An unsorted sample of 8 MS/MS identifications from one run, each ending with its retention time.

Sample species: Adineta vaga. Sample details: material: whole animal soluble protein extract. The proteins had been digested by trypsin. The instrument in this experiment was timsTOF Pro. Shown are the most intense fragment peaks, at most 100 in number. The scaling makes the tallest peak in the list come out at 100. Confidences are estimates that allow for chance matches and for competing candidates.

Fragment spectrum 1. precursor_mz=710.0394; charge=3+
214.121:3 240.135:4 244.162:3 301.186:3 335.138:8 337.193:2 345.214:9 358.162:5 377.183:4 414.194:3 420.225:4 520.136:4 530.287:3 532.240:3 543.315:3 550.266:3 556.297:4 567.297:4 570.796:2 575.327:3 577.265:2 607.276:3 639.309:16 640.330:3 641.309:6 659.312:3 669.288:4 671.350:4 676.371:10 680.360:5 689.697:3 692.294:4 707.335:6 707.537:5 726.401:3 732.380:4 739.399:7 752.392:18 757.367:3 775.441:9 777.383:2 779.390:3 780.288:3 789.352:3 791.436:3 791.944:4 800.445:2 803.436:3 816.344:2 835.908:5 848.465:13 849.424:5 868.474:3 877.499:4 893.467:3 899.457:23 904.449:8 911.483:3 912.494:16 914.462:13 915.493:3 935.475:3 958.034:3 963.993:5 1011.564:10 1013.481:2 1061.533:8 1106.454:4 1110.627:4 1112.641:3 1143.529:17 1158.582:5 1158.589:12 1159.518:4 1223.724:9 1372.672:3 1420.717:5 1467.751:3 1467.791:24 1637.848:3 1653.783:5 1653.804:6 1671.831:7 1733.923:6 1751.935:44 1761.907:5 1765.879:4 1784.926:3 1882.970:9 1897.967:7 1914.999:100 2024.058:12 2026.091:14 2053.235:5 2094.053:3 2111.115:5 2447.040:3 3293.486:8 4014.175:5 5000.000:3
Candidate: NVYGNIEDLVVHVTMVTPK - near certain
Interpreted peaks:
244.16	y2
345.21	y3
575.33	y5
676.37	y6
775.44	y7
912.49	y8
1011.56	y9
1110.63	y10
1223.72	y11
1467.79	y13
1751.94	y16
1915.00	y17
214.12	b2
377.18	b3
1733.92	y16-18
1897.97	y17-17
1765.88	b16-18
335.14	YGN internal
358.16	IED internal
Probably co-isolated: DC[+57.0215]DEFIFWMR, 2+, precursor 709.79. Ions: b4 520.14, y4 639.31, y5 752.39, b6 780.29, y6 899.46, y8 1143.53
RT (min): 87.8

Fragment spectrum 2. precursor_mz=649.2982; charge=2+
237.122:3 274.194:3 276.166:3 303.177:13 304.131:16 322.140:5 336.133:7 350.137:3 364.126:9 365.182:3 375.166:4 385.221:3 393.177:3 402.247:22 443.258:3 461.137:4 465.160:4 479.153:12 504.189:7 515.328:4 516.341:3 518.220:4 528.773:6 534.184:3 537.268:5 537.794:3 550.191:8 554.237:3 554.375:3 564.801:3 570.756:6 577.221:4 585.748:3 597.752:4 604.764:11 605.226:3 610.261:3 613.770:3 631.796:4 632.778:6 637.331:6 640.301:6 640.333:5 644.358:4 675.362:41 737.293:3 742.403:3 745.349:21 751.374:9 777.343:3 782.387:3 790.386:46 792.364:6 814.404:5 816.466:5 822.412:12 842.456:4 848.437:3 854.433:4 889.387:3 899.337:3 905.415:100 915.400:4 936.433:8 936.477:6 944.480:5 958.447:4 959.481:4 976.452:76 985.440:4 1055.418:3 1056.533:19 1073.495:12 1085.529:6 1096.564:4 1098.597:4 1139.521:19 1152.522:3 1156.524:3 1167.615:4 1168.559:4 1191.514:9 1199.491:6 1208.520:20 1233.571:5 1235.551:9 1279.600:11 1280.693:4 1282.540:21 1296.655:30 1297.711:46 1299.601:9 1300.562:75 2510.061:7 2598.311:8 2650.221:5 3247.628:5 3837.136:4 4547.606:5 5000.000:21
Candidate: GTYADDC[+57.0215]IVQR - near certain
Interpreted peaks:
303.18	y2
402.25	y3
515.33	y4
675.36	y5
790.39	y6
905.42	y7
976.45	y8
1139.52	y9
322.14	b3
393.18	b4
385.22	y3-17
958.45	y8-18
304.13	b3-18
375.17	b4-18
605.23	b6-18
365.18	a4
350.14	YAD internal
465.16	YADD internal
RT (min): 28.3

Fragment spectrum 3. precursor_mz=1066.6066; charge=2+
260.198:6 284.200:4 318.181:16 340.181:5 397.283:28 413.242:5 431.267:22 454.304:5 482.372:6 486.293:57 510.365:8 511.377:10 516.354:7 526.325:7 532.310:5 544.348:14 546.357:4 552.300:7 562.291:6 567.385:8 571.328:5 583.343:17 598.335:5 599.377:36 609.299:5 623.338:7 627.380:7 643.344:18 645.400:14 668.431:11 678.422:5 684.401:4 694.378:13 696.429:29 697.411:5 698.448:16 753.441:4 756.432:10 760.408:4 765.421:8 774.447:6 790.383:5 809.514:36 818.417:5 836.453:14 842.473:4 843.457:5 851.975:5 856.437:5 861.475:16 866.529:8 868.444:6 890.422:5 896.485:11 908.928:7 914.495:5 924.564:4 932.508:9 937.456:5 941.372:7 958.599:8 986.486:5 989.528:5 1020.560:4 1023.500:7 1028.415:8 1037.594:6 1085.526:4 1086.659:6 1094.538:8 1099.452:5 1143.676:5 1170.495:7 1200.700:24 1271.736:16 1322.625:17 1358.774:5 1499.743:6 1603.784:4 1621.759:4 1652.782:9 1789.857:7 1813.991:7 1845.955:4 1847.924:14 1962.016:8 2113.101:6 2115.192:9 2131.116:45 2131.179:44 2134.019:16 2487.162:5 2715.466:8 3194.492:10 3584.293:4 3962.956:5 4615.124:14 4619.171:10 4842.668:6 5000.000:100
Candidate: FVAIITESAGGGAFLVLPLEK - near certain
Interpreted peaks:
486.29	y4
599.38	y5
698.45	y6
958.60	y8
1086.66	y10
1143.68	y11
1200.70	y12
1271.74	y13
1358.77	y14
318.18	b3
431.27	b4
544.35	b5
645.40	b6
774.45	b7
861.48	b8
932.51	b9
989.53	b10
842.47	y17-18^2
627.38	b6-18
756.43	b7-18
843.46	b8-18
914.50	b9-18
516.35	a5
Probably co-isolated: GIILIGEIGGNAEEAAAEYLK, 2+, precursor 1066.07. Ions: y2 260.20, b3 284.20, b4 397.28, b5 510.37, y4 552.30, b6 567.39, y5 623.34, y6 694.38, b7 696.43, b8 809.51, b9 866.53, y9 1023.50, b11 1037.59, y10 1094.54, y13 1322.63
RT (min): 105.2

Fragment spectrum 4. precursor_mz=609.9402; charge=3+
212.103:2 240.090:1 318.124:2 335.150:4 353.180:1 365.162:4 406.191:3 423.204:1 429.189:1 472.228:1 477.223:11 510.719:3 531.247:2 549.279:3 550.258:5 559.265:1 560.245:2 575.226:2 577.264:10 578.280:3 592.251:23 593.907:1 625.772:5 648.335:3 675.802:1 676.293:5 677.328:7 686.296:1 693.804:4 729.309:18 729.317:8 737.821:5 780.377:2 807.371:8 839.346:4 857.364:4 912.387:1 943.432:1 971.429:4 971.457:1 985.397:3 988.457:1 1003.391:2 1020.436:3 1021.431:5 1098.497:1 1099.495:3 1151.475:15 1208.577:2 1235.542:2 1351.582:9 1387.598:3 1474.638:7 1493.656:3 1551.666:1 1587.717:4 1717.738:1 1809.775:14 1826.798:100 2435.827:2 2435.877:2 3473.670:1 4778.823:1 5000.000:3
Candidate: [-17.0265]-QELSHVMYQHDAAC[+57.0215]R - near certain
Interpreted peaks:
335.15	y2
406.19	y3
477.22	y4
592.25	y5
729.31	y6
365.16	y6^2
857.36	y7
429.19	y7^2
1020.44	y8
510.72	y8^2
1151.48	y9
625.77	y10^2
1387.60	y11
1474.64	y12
737.82	y12^2
1587.72	y13
677.33	b6
971.43	b8
1099.50	b9
550.26	b9^2
1351.58	b11
676.29	b11^2
1493.66	b13
318.12	y2-17
575.23	y5-17
839.35	y7-18
1003.39	y8-17
560.25	b5-18
943.43	a8
RT (min): 20.3

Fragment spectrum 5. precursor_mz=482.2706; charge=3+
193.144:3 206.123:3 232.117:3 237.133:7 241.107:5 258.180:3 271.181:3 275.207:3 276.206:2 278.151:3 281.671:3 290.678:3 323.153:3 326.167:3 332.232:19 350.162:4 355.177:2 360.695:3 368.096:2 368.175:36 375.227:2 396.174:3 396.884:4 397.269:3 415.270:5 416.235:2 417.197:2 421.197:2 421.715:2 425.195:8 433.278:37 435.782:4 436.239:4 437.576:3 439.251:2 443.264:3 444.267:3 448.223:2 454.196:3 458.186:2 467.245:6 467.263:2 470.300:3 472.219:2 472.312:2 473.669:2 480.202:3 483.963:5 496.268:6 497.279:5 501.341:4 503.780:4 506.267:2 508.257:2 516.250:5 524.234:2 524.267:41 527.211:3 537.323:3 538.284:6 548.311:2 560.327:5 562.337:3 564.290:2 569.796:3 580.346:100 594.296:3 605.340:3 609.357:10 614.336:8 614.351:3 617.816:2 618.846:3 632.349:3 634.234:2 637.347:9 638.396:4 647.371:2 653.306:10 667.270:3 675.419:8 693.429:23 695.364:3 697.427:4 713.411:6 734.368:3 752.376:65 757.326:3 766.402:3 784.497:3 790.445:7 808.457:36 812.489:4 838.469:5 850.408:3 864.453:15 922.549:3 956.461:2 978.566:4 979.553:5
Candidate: VHMVGIDIFTGKK - near certain
Interpreted peaks:
275.21	y2
332.23	y3
433.28	y4
580.35	y5
290.68	y5^2
693.43	y6
808.46	y7
978.57	y9
237.13	b2
368.18	b3
467.25	b4
524.27	b5
637.35	b6
752.38	b7
258.18	y2-17
415.27	y4-18
562.34	y5-18
281.67	y5-18^2
675.42	y6-18
790.45	y7-18
350.16	b3-18
734.37	b7-18
439.25	a4
496.27	a5
609.36	a6
425.20	HMVG internal
RT (min): 47.8

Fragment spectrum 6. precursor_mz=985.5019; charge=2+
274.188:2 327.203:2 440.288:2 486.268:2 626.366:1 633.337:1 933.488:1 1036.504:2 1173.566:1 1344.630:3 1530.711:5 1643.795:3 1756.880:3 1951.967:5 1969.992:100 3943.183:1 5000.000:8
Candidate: NVIIWGNHSSTQFPDVR - near certain
Interpreted peaks:
274.19	y2
486.27	y4
633.34	y5
1036.50	y9
1173.57	y10
1344.63	y12
1530.71	y13
1643.80	y14
1756.88	y15
327.20	b3
440.29	b4
626.37	b5
1969.99	p
RT (min): 56.3

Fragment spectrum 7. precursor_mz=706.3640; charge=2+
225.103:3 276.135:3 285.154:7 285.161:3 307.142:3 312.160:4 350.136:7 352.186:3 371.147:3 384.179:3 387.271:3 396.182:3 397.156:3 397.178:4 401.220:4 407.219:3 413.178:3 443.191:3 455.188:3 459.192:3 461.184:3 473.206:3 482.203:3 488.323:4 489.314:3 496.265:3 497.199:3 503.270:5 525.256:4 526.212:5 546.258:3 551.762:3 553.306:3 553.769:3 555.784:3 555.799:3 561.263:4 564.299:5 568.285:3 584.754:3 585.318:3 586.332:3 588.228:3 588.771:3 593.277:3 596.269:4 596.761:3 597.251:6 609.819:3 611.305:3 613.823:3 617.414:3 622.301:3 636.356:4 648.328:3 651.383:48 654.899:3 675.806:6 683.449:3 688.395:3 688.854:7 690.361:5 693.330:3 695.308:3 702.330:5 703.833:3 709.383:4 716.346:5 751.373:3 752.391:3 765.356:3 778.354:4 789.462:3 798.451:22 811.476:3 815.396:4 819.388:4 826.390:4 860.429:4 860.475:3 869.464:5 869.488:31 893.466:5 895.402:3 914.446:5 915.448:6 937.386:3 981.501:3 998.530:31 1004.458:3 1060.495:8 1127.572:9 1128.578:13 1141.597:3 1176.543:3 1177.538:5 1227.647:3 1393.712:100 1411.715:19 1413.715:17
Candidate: QGVEEAFYTLVR - near certain
Interpreted peaks:
387.27	y3
488.32	y4
651.38	y5
798.45	y6
869.49	y7
998.53	y8
1127.57	y9
613.82	y10^2
285.15	b3
981.50	y8-17
526.21	b5-17
596.27	b6-18
597.25	b6-17
1411.72	p
RT (min): 70.5

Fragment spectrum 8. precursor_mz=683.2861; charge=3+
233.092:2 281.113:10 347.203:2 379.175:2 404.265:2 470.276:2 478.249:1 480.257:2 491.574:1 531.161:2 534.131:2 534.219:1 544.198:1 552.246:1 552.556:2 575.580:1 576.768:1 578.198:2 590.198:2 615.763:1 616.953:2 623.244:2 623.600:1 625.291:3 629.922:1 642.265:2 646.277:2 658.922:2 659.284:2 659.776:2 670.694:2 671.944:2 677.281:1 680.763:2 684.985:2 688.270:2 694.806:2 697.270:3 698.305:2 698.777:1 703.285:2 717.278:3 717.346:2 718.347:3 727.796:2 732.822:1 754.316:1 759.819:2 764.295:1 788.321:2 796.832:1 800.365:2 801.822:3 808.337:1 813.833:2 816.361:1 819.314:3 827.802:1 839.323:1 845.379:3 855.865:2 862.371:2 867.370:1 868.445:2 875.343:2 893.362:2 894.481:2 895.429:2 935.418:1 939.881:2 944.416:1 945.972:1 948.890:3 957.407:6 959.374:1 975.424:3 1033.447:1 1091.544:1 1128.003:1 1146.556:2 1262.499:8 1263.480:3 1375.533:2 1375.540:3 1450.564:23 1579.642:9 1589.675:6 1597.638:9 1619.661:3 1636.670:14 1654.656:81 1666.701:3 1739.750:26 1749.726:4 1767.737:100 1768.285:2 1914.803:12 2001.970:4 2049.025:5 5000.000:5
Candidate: KKEESDEEGDDMGFGLFD - near certain
Interpreted peaks:
281.11	y2
717.35	b6
975.42	b8
1262.50	b11
697.27	b12^2
1450.56	b13
1597.64	b14
1654.66	b15
1767.74	b16
1914.80	b17
957.41	b8-18
623.24	b11-17^2
1375.53	b12-18
688.27	b12-18^2
717.28	b13-17^2
819.31	b15-17^2
1749.73	b16-18
948.89	b17-18^2
1739.75	a16
677.28	p-18^3
RT (min): 65.5